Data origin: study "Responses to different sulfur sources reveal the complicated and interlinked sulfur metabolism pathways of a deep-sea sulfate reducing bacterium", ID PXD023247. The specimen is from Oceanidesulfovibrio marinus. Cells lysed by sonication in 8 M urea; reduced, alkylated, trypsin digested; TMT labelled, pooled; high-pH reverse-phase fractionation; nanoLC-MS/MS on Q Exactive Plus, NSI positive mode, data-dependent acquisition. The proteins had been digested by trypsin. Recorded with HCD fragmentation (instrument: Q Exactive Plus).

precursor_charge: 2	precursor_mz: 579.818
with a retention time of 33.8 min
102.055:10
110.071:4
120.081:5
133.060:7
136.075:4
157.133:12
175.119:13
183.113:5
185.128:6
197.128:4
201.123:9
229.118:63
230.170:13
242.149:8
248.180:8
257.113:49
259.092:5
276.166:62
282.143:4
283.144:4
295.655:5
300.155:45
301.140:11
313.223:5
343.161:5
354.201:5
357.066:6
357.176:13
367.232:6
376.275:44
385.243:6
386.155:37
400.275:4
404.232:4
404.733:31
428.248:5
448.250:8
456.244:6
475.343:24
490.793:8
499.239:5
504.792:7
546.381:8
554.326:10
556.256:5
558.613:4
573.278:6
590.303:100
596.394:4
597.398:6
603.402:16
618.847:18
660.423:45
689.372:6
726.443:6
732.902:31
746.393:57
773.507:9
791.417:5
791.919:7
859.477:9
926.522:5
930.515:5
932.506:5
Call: LDAIGVPGGFGR
Reliability: 0.99
Formula: C52H83N15O15 | Monoisotopic mass: 1157.6193 Da | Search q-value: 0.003 | Neutral mass: 1157.621 Da | Order not fixed by the main ion series: L1-D2, P7-G11
Fragment annotation:
102.055:10 = unassigned
110.071:4 = unassigned
120.081:5 = imm. F
133.060:7 = unassigned
136.075:4 = unassigned
157.133:12 = unassigned
175.119:13 = y1
183.113:5 = unassigned
185.128:6 = unassigned
197.128:4 = unassigned
201.123:9 = a2
229.118:63 = b2
230.170:13 = unassigned
242.149:8 = AIG internal
248.180:8 = unassigned
257.113:49 = unassigned
259.092:5 = unassigned
276.166:62 = unassigned
282.143:4 = b3-H2O
283.144:4 = unassigned
295.655:5 = y6^2
300.155:45 = b3
301.140:11 = unassigned
313.223:5 = unassigned
343.161:5 = unassigned
354.201:5 = unassigned
357.066:6 = unassigned
357.176:13 = DAIG internal
367.232:6 = IGVP internal
376.275:44 = unassigned
385.243:6 = unassigned
386.155:37 = unassigned
400.275:4 = unassigned
404.232:4 = unassigned
404.733:31 = unassigned
428.248:5 = unassigned
448.250:8 = unassigned
456.244:6 = unassigned
475.343:24 = unassigned
490.793:8 = unassigned
499.239:5 = unassigned
504.792:7 = unassigned
546.381:8 = unassigned
554.326:10 = unassigned
556.256:5 = unassigned
558.613:4 = unassigned
573.278:6 = y6-NH3
590.303:100 = y6
596.394:4 = unassigned
597.398:6 = unassigned
603.402:16 = unassigned
618.847:18 = unassigned
660.423:45 = unassigned
689.372:6 = y7
726.443:6 = unassigned
732.902:31 = unassigned
746.393:57 = y8
773.507:9 = unassigned
791.417:5 = unassigned
791.919:7 = unassigned
859.477:9 = y9
926.522:5 = unassigned
930.515:5 = y10
932.506:5 = unassigned